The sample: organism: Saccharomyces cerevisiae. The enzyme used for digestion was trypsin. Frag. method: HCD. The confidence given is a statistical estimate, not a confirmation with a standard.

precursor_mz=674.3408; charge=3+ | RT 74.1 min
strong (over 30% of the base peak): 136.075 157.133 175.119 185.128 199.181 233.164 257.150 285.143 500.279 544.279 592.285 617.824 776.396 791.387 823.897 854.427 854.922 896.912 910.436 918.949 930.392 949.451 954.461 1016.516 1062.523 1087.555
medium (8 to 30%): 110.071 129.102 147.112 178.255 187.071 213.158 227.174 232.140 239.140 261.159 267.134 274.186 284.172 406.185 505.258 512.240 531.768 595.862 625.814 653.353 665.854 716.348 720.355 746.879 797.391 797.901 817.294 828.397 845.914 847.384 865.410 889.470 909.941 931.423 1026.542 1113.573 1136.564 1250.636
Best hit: IAENTELHSHIFEPEVR 0.99
Modified residues: none; Molecular formula: C89H137N25O29; Cleavages seen: 13 of 16; Neutral mass: 2020.001 Da; Termini: one end was not made by the enzyme
Labelled peaks: 175.12 -> y1; 274.19 -> y2; 500.28 -> y4; 776.40 -> y6; 889.47 -> y7; 1026.54 -> y8; 1113.57 -> y9; 1250.64 -> y10; 625.81 -> y10 2+; 746.88 -> y12 2+; 797.39 -> y13 2+; 854.43 -> y14 2+; 918.95 -> y15 2+; 954.46 -> y16 2+; 185.13 -> b2; 505.26 -> y8-NH3 2+; 845.91 -> y14-NH3 2+; 909.94 -> y15-H2O 2+; 910.44 -> y15-NH3 2+; 512.24 -> b5-NH3; 865.41 -> b15-H2O 2+; 157.13 -> a2; 110.07 -> Imm-H; 854.92 -> y14 2+ isotope